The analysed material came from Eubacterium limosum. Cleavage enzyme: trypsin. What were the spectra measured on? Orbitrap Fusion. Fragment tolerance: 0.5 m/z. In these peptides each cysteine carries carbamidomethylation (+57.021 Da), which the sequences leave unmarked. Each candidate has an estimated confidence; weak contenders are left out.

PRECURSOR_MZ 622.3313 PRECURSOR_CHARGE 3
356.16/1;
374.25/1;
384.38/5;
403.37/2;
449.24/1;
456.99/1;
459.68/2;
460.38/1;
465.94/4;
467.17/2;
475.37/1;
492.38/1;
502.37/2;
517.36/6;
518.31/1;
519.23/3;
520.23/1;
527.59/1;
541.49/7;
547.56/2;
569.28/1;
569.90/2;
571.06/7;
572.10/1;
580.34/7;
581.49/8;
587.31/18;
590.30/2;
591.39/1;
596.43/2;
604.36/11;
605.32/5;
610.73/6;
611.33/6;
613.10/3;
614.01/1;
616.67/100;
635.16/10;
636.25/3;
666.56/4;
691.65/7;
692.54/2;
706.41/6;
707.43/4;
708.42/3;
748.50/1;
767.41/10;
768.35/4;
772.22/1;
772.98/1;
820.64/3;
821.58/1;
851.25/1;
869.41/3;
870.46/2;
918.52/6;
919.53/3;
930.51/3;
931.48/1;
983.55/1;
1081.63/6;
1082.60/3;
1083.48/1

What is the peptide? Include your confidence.
QPGSNIKPLYYSGAIEK
Reliability: very strong, 99%

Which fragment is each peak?
384.38,y7^2
465.94,y8^2
517.36,y5
518.31,y5 iso1
571.06,y10^2
580.34,b6-NH3
587.31,y6-NH3
604.36,y6
605.32,y6 iso1
616.67,parent-H2O^3
635.16,y11^2
691.65,y12^2
767.41,y7
768.35,y7 iso1
820.64,y15^2
930.51,y8
931.48,y8 iso1

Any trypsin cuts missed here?
No, none.

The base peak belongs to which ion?
Identity of m/z 616.67: parent-H2O^3 - the whole peptide after loss of water.

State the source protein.
Penicillin-binding protein 1A (PTZ04_04580, A0ABT5UKU9), residues 401 to 417 (shared; other genes: 2).